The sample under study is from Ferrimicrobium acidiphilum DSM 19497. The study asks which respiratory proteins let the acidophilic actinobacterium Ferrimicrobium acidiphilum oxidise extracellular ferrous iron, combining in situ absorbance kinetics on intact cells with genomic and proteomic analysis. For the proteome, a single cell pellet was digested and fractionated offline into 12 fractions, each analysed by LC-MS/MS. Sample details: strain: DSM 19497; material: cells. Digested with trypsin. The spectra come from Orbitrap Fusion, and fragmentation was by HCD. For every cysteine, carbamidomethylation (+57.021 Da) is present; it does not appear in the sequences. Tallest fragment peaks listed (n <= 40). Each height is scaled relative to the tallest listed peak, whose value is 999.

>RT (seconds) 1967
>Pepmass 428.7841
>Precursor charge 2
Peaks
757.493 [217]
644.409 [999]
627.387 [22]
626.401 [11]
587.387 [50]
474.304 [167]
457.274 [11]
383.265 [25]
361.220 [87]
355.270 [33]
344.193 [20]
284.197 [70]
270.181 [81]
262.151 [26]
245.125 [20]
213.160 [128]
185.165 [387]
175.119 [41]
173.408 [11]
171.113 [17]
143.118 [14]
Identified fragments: 175.119: y1 +R | 262.151: y2 +S | 361.220: y3 +V | 474.304: y4 +L | 587.387: y5 +L | 644.409: y6 +G | 757.493: y7 +L | 213.160: b2 +VL | 270.181: b3 +G | 383.265: b4 +L | 245.125: y2-NH3 | 344.193: y3-NH3 | 457.274: y4-NH3 | 626.401: y6-H2O | 627.387: y6-NH3 | 185.165: a2 | 355.270: a4 | 143.118: int LG-CO | 171.113: int LG | 284.197: int LGL
Best candidate: VLGLLVSR (prob. 99%)
Mods: none
Calculated mass: 855.5542 Da
Precursor mass error: -0.6 ppm
Explained intensity: 100%
Organism: Ferrimicrobium acidiphilum
Order not fixed by the main ion series: none